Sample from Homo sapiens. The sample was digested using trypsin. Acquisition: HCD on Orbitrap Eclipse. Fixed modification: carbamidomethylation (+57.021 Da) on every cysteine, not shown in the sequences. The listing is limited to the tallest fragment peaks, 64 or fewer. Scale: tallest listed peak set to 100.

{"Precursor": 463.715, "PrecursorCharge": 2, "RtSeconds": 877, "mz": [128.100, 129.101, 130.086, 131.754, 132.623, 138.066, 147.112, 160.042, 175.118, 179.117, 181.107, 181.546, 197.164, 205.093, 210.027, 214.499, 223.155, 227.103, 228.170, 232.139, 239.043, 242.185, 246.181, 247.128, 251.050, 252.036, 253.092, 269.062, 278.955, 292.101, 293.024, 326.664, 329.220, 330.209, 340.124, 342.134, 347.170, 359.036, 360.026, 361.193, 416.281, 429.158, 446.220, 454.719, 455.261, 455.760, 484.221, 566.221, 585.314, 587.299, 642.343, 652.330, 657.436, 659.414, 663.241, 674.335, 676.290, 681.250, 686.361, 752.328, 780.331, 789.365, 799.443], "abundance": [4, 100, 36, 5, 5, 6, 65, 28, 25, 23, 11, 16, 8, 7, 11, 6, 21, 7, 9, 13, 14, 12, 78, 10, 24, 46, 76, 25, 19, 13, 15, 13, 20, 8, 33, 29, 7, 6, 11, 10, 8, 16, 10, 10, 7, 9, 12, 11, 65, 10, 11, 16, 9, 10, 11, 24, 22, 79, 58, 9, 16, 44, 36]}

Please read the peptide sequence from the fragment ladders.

The precursor has m/z 463.715 and charge 2+, which gives a neutral mass of 925.415 Da.

In the y series, reading runs from the C-terminus and begins at water plus a proton (19.018):
y1 147.112: +128.094 = K
y2 246.181: +99.069 = V
y? 587.299: +341.118 = a stretch of undetermined residues
y? 674.335: +87.036 = S
y? 789.365: +115.030 = D
Spacing between the final y ion and MH+: 137.06 = H

b series (read from the N-terminus; start 1.007, a proton):
b2 253.092: +252.085 = tentatively D + H, order unknown
b3 340.124: +87.032 = S
b5 566.221: +226.097 = tentatively E + P, order unknown
b6 681.250: +115.029 = D
Remaining mass between the last b ion and MH+ - H2O: 227.16 = tentatively K + V, order unknown

Result: HDS[gap 226.097]DVK, incomplete where a mass is shown.

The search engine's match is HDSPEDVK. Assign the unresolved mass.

226.097 Da is PE, whose residues add up to 226.095.
Its calculated mass is 925.414 Da, and the precursor gives 925.415.

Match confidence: secure
Annotation:
129.101,y1-H2O
130.086,y1-NH3
147.112,y1
228.170,y2-H2O
246.181,y2
253.092,b2
340.124,b3
429.158,internal-DSPE
566.221,b5
587.299,y5
663.241,b6-H2O
674.335,y6
681.250,b6
789.365,y7